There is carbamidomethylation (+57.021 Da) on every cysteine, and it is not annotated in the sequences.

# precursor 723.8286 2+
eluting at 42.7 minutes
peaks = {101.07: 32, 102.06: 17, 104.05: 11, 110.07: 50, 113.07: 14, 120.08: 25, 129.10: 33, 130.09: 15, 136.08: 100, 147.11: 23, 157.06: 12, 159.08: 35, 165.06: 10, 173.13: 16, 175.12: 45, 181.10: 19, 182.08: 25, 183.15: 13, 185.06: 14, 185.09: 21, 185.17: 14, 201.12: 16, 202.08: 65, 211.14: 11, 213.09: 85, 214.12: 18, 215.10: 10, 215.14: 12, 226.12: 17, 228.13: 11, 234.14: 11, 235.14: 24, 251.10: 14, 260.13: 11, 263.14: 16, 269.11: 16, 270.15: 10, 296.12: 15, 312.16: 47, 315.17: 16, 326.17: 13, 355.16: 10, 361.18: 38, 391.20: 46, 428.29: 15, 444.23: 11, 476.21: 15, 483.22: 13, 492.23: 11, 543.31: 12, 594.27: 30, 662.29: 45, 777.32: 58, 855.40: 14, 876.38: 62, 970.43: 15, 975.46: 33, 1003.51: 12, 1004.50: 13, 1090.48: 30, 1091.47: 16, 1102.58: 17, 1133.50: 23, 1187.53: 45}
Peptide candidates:
- TGTPDVVDWDADR (confidence 99%)
Molecular formula: C61H91N17O24 | Precursor mass error: +0.2 ppm | Backbone bonds with an ion: 10 of 12 | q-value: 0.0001 | Neutral mass: 1445.643 Da | Order taken from the database: T1-G2, A11-D12
Fragment ions:
- b2, 159.08
- y1, 175.12
- b3, 260.13
- internal PDV, 312.16
- y3, 361.18
- y4, 476.21
- y10 2+, 594.27
- y5, 662.29
- y6, 777.32
- y7, 876.38
- y8, 975.46
- y9, 1090.48
- y10, 1187.53

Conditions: Proteolytic enzyme: trypsin. The method of fragmentation was HCD.